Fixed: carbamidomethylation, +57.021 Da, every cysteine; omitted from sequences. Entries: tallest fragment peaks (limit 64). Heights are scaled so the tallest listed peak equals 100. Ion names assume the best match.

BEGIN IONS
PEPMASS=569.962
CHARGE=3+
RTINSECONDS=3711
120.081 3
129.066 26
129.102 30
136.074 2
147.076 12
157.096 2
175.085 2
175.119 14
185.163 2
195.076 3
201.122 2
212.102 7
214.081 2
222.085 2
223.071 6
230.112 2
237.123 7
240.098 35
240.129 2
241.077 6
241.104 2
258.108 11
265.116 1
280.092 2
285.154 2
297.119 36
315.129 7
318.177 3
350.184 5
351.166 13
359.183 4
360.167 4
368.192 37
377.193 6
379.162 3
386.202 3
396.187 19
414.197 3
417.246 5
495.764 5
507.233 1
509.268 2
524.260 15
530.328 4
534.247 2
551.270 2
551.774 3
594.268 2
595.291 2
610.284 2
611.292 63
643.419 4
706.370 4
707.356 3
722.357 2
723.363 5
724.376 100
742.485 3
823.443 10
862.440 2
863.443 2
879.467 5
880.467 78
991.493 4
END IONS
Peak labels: 318.177 (y3 +GNK), 417.246 (y4 +V), 530.328 (y5 +L), 643.419 (y6 +L), 742.485 (y7 +V), 265.116 (b2 +TY), 129.102 (y1-H2O), 237.123 (a2), 136.074 (Y immonium)
Assignment: TYSWDNAQVLLVGNK (low, 60%); else TYSWDNAQVILVGNK (very low, 25%)

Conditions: Species listed for the study: Homo sapiens and Mus musculus. Conditions of this sample: strain: C57BL/6; material: cerebellum; genotype: wild type; extract: whole tissue lysate (8 M urea); method: Orbitrap Exploris 480. The sample was digested using trypsin. Method used for fragmentation: HCD.